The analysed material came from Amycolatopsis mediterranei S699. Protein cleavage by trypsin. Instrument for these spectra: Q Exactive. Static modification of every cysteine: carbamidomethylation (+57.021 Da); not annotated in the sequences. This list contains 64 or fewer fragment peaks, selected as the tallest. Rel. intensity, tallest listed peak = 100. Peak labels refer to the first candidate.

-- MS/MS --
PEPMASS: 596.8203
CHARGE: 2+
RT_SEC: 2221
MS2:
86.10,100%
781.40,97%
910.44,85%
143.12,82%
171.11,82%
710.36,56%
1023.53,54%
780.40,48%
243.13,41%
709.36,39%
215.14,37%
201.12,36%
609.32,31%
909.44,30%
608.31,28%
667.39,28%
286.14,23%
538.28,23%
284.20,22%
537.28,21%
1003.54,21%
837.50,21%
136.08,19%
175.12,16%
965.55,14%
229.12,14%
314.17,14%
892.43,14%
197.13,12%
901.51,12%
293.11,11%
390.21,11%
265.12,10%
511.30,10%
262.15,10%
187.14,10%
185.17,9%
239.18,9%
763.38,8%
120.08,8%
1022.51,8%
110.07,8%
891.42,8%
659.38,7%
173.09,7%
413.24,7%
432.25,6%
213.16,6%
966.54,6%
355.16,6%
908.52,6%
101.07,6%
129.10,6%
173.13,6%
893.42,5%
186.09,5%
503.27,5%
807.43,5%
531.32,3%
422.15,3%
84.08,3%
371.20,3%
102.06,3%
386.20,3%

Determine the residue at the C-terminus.
Arginine, written R.

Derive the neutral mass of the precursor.
From (m/z − 1.00728) × 2 we get 1191.626 Da.

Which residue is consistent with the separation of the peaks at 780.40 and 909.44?
Gap of 129.04 observed, consistent with residue mass 129.04 for glutamate (E).

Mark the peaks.
y1 +R (175.12), y2 +S (262.15), y3 +Q (390.21), y4 +F (537.28), y5 +A (608.31), y6 +T (709.36), y7 +A (780.40), y8 +E (909.44), b2 +AV (171.11), b3 +L (284.20), b4 +E (413.24), y8-H2O (891.42), a2 (143.12), internal LEA (314.17), immonium L/I (86.10), immonium Q (101.07), immonium E (102.06), immonium F (120.08)

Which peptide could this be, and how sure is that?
{"AVLEATAFQSR": "99%"}

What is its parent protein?
Glycerol kinase (glpK, A0A9R0U6E9), residues 382 to 392.

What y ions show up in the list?
y1, y2, y3, y4, y5, y6, y7 and y8.